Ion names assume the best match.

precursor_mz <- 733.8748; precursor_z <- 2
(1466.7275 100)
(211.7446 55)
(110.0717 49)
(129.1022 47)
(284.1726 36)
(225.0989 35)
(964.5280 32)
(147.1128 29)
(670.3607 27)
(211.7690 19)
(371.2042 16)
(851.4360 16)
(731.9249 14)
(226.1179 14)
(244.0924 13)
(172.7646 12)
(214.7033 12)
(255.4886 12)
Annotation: 110.0717 is Imm-H; 129.1022 is y1-18; 147.1128 is y1; 226.1179 is b2-18; 284.1726 is y2; 371.2042 is y3; 851.4360 is y7; 964.5280 is y8
Peptide: KDQMIEHTISHK
Probability correct: 90%
Theoretical neutral mass: 1465.7347 Da | Share of listed intensity explained: 44% | Backbone bonds with an ion: 5 of 11 | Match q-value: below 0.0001 | Source protein: DNA-directed RNA polymerase subunit omega (rpoZ, O35011) | Species: Bacillus subtilis | Neutral mass: 1465.735 Da | Order not shown by the fragments: K1-M4, E6-I9

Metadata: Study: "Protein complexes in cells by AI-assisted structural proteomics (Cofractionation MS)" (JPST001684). The analysed material came from Bacillus subtilis subsp. subtilis str. 168. Sample details: strain: 168. Digested with trypsin. The measurements were made on Q Exactive.